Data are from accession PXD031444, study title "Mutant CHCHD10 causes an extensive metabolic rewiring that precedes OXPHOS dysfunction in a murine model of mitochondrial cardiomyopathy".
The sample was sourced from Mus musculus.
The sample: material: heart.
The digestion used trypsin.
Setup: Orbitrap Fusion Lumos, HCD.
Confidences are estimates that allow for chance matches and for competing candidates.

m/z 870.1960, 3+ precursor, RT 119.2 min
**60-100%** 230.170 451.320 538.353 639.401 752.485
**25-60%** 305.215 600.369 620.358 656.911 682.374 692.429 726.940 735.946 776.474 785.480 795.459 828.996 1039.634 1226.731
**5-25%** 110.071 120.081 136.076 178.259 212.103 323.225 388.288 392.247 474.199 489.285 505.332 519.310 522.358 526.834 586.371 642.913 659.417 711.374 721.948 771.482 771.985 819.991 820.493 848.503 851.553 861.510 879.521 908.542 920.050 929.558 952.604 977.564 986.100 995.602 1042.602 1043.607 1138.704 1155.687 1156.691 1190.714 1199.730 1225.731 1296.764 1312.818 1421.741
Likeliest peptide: [TMTpro]-SLDK[TMTpro]FLASVSTVLTSK[TMTpro]
Match confidence: 0.50
Other candidates: [TMTpro]-SLDK[TMTpro]FIASVSTVLTSK[TMTpro] (confidence 0.50)
The sequence fits with Ile and with Leu.
Assigned peaks (best match):
451.320 → y1
538.353 → y2
639.401 → y3
752.485 → y4
851.553 → y5
952.604 → y6
1039.634 → y7
1138.704 → y8
1225.731 → y9
1296.764 → y10
392.247 → b1
505.332 → b2
620.358 → b3
526.834 → b4(2+)
1199.730 → b5
600.369 → b5(2+)
1312.818 → b6
656.911 → b6(2+)
692.429 → b7(2+)
735.946 → b8(2+)
785.480 → b9(2+)
828.996 → b10(2+)
879.521 → b11(2+)
726.940 → b8-H2O(2+)
776.474 → b9-H2O(2+)
819.991 → b10-H2O(2+)
920.050 → b12-H2O(2+)
120.081 → imm. F
305.215 → intact tag
820.493 → b10-H2O(2+)+i